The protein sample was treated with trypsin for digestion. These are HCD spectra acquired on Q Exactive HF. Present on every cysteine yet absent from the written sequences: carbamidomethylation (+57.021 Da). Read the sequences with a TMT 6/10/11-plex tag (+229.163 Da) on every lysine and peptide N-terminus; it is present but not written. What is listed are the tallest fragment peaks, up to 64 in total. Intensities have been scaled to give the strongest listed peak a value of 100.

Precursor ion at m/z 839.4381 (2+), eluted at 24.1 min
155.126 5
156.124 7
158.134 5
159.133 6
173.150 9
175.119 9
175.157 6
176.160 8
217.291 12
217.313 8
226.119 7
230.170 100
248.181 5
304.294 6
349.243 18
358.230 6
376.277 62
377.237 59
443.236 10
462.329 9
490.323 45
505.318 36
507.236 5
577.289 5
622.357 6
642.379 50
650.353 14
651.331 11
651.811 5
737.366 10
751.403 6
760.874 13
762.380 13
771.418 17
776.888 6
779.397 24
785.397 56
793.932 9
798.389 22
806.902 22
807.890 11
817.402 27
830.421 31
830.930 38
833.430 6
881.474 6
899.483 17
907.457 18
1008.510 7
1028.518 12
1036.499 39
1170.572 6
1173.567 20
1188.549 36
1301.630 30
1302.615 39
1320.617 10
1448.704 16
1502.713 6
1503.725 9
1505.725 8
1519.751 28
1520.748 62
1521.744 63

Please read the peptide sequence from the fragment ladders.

For precursor m/z 839.4381 and charge 2+: neutral mass 1676.862 Da.

y ladder from the C-terminus, baseline water + proton = 19.018:
y1 376.277: +357.259 = K(+229.16)
y2 505.318: +129.041 = E
y3 642.379: +137.061 = H
y4 771.418: +129.039 = E
y5 899.483: +128.065 = Q
y6 1028.518: +129.035 = E
y7 1188.549: +160.031 = C(+57.02)
y8 1301.630: +113.081 = L/I
Taking the last y ion from MH+ leaves 376.24 = F with the terminal +229.16

Reading the b ions from the N-terminus, with a proton (1.007) as the start:
b1 377.237: +376.230 = F with the terminal +229.16
b2 490.323: +113.086 = L/I
b3 650.353: +160.030 = C(+57.02)
b4 779.397: +129.044 = E
b5 907.457: +128.060 = Q
b6 1036.499: +129.042 = E
b7 1173.567: +137.068 = H
b8 1302.615: +129.048 = E
End of the b ladder to MH+ - H2O: 357.24 = K(+229.16)

The peptide FICEQEHEK is the match, with a theoretical mass of 1676.860 Da. The masses do not tell L from I, so that choice is not read from the ladders.

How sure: 0.99
Matched peaks: 230.17: whole tag; 349.24: a1; 376.28: y1; 377.24: b1; 462.33: a2; 490.32: b2; 505.32: y2; 622.36: a3; 642.38: y3; 650.35: b3; 651.33: y8++; 651.81: b8++; 751.40: a4; 771.42: y4; 779.40: b4; 830.42: prec-H2O++; 830.93: prec-NH3++; 881.47: y5-H2O; 899.48: y5; 907.46: b5; 1008.51: a6; 1028.52: y6; 1036.50: b6; 1173.57: b7; 1188.55: y7; 1301.63: y8; 1302.62: b8